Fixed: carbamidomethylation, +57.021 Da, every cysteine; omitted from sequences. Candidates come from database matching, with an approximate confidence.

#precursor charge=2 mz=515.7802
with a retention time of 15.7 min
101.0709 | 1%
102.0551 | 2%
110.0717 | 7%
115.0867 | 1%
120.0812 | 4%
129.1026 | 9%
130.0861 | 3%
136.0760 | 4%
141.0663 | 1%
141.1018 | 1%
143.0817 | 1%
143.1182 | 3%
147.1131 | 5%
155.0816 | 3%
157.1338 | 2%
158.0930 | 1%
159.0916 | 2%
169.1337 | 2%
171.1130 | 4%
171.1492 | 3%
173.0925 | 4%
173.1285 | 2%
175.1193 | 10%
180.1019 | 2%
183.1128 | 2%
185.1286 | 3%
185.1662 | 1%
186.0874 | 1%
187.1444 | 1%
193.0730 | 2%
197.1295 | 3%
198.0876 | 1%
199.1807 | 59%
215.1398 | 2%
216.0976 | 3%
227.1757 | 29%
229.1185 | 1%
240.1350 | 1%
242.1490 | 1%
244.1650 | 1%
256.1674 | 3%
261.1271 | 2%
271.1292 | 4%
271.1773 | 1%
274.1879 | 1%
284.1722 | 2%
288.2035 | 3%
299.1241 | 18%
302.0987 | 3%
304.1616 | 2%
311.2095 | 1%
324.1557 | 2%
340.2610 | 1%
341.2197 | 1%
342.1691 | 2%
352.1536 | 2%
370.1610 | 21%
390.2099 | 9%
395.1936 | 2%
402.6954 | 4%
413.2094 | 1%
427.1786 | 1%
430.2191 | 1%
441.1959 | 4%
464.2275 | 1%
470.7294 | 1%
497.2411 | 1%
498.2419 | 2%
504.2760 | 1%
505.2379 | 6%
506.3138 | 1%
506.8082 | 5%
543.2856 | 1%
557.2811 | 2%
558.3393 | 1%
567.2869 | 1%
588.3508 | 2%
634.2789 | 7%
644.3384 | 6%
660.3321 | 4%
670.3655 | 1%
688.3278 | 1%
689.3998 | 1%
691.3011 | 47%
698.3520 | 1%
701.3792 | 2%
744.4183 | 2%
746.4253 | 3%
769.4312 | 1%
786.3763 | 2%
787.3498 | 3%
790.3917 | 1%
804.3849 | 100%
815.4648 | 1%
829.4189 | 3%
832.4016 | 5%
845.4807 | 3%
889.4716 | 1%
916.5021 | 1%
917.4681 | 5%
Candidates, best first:
- LILGEDSQR [0.99]
Elemental formula: C43H75N13O16; Calculated monoisotopic mass: 1029.5455 Da; Share of listed intensity explained: 58%; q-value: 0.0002; Protein match: Methyl-accepting chemotaxis protein (VC_1967, Q9KQN1); Location: 80-88; Species: Vibrio cholerae
Identified fragments: y7 at 804.3849; a2 at 199.1807; y6 at 691.3011; b2 at 227.1757; y1 at 175.1193; y3 at 390.2099; y5 at 634.2789; y4 at 505.2379; y8 at 917.4681; y7++ at 402.6954; int(LG) at 171.1130; int(LG-CO) at 143.1182; int(SQ) at 216.0976; int(GED) at 302.0987; immonium E at 102.0551; y7-H2O at 786.3763; immonium Q at 101.0709; y1-NH3 at 158.0930; int(SQ-H2O) at 198.0876; b3 at 340.2610

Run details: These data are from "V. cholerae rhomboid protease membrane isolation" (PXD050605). The sample was prepared from Vibrio cholerae O1 biovar El Tor str. N16961. Sample conditions: strain: N16961; material: membrane fraction; fraction: gel band 10. Protease used: trypsin. For these measurements the instrument was Orbitrap Fusion Lumos.